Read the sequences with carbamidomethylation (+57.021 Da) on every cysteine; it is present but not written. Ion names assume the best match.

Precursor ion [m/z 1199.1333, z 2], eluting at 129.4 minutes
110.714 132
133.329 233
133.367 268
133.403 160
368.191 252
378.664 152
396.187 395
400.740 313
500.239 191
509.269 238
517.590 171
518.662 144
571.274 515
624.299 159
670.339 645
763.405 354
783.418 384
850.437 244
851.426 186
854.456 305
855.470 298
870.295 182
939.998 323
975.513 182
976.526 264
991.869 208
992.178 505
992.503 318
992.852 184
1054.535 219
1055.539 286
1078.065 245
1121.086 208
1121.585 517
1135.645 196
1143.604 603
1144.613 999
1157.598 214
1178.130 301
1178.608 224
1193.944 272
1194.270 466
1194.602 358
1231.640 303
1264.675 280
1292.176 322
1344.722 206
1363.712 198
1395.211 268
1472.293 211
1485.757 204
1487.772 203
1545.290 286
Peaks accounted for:
y7	763.405
y8 +S	850.437
y11 +PPV	1143.604
b5	500.239
b6 +A	571.274
b7 +V	670.339
b8 +L	783.418
b9 +A	854.456
b11 +EA	1054.535
y17-H2O++	855.470
b11 M+1	1055.539
Proposed sequence: (ac)-AADSLAVLAEALSPPVSPGDFLSK, 90%
Chemical formula: C108H173N25O36; Monoisotopic mass: 2396.2475 Da; Backbone bonds with an ion: 9 of 23

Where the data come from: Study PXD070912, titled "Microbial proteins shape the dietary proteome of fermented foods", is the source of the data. The sample: material: tempeh; extract: SDS lysate, S-Trap tryptic peptides. Protein digestion was performed with trypsin. Setup: Orbitrap Exploris 480, HCD.